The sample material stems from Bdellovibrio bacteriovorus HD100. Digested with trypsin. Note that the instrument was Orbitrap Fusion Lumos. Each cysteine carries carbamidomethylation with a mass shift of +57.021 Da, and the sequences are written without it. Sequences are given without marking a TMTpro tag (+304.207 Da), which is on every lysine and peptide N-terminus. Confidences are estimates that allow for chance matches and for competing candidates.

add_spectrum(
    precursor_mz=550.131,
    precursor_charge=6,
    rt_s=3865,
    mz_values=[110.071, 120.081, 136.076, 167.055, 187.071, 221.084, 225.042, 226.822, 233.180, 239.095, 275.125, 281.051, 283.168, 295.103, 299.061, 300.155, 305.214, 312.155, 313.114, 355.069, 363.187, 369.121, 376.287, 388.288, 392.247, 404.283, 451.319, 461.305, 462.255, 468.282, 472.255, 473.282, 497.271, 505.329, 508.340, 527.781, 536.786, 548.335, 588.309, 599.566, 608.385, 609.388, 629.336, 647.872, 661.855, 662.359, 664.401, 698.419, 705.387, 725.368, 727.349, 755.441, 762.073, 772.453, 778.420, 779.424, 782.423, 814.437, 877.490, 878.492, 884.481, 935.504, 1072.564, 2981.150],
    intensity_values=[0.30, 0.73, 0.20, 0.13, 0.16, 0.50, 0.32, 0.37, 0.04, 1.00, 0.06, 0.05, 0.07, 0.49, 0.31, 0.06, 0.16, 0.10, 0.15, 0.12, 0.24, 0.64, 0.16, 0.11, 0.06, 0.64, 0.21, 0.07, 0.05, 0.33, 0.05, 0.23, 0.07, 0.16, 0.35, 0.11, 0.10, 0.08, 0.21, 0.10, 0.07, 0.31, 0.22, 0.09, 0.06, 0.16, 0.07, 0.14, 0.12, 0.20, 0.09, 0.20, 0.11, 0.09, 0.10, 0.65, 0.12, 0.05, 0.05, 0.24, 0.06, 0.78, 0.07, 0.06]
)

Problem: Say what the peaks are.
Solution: 473.282 = y4; 588.309 = y5; 725.368 = y6; 363.187 = y6^2; 935.504 = y8; 1072.564 = y9; 536.786 = y9^2; 727.349 = y12^2; 629.336 = y13^3; 662.359 = y14^3; 762.073 = y17^3; 404.283 = b1; 698.419 = b3; 755.441 = b4; 884.481 = b5; 527.781 = y9-18^2; 376.287 = a1; 300.155 = internal-GEL; 814.437 = internal-KDEH; 110.071 = H immonium; 120.081 = F immonium; 305.214 = tag ion

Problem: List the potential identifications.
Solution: {"VFFGEQGELVKDEHHPLHDLNAR": "very high"}
Likely co-fragmented peptide: YPVDVYTGK/3 at m/z 550.65, with 451.319 = y1; 508.340 = y2; 609.388 = y3; 664.401 = b3; 772.453 = y4; 779.424 = b4; 878.492 = b5